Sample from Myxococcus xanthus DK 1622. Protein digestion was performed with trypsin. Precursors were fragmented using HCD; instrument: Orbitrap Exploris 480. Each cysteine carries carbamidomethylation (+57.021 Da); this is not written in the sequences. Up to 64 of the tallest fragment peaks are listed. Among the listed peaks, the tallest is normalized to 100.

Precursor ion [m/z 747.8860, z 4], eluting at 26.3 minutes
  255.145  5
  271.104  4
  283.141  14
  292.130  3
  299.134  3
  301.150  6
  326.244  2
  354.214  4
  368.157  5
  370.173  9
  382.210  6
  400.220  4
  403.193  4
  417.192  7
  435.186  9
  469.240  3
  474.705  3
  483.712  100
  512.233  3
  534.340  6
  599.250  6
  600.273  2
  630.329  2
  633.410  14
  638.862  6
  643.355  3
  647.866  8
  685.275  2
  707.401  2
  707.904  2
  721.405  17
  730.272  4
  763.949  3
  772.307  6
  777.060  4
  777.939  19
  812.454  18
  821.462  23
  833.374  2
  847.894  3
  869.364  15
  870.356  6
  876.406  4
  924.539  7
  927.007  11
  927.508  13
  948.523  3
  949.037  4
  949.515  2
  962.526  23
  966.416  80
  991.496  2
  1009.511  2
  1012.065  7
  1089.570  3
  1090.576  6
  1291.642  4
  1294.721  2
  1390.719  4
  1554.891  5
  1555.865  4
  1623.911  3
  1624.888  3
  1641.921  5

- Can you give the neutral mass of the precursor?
  2987.515 Da = 4 × (m/z − 1.00728).

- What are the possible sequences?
  VLLAHVPGHPSSVFISPGGAVPPSTESPHD
Confidence: secure, 99%
Runners-up: none in contention

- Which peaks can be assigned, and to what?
  271.104 y2, 368.157 y3, 685.275 y6, 772.307 y7, 869.364 y8, 435.186 y8^2, 966.416 y9, 483.712 y9^2, 847.894 y17^2, 326.244 b3, 534.340 b5, 633.410 b6, 924.539 b9, 1294.721 b13, 647.866 b13^2, 721.405 b14^2, 1554.891 b15, 777.939 b15^2, 1641.921 b16, 821.462 b16^2, 927.007 b19^2, 962.526 b20^2, 1012.065 b21^2, 707.401 b22^3, 474.705 y9-H2O^2, 638.862 b13-H2O^2, 1623.911 b16-H2O, 812.454 b16-H2O^2, 283.141 PGGA internal, 299.134 SPGG internal, 382.210 PGGAV internal, 512.233 PPSTE internal, 927.508 b19^2 13C

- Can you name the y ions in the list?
  y2, y3, y6, y7, y8, y9 and y17.

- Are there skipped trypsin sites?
  Count: 0.

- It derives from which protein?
  Response regulator (MXAN_4260, Q1D4I8), residues 108 to 137.